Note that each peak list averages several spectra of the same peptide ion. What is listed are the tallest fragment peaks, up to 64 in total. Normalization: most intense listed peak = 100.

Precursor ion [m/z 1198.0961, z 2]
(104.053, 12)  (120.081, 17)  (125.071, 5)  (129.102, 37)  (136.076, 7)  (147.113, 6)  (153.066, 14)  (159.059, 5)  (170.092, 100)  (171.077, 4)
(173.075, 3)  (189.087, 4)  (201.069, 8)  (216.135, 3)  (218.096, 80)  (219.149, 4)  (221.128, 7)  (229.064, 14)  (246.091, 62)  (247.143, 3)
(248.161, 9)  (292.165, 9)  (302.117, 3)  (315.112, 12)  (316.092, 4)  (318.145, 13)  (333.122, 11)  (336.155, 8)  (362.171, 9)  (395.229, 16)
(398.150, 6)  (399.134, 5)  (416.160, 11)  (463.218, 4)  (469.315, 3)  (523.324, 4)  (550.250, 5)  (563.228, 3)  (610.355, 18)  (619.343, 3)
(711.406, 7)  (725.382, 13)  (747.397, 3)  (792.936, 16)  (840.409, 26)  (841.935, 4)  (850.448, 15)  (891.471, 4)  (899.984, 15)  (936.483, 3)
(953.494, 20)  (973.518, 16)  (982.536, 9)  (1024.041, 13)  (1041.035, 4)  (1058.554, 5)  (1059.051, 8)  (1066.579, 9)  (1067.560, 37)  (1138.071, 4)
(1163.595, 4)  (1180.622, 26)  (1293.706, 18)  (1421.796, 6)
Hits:
* NM[+15.9949]STFVDYKINLIDDSKFTK, near certain, 99%
Chemical formula: C107H167N25O35S
Explained intensity: 54%
Backbone bonds with an ion: 18 of 19
Peak assignments:
ion	m/z
y1+	147.113
y2+	248.161
y3+	395.229
y4+	523.324
y5+	610.355
y6+	725.382
y7+	840.409
y8+	953.494
y9+	1066.579
y10+	1180.622
y11+	1293.706
y12+	1421.796
y12++	711.406
y13++	792.936
y14++	850.448
y15++	899.984
y16++	973.518
y17++	1024.041
y18++	1067.560
y1-H2O+	129.102
y10-NH3+	1163.595
y14-NH3++	841.935
y15-NH3++	891.471
y18-H2O++	1058.554
y18-NH3++	1059.051
int ST-H2O	171.077
int ST	189.087
int SK	216.135
int FV-CO	219.149
int FV	247.143
int YK	292.165
int STF-H2O	318.145
int STF	336.155
int FVD	362.171
int TFVD	463.218
int KINL	469.315
imm. M	104.053
imm. F	120.081
imm. Y	136.076

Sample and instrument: Taxonomy: Escherichia coli. The fragments were produced by HCD.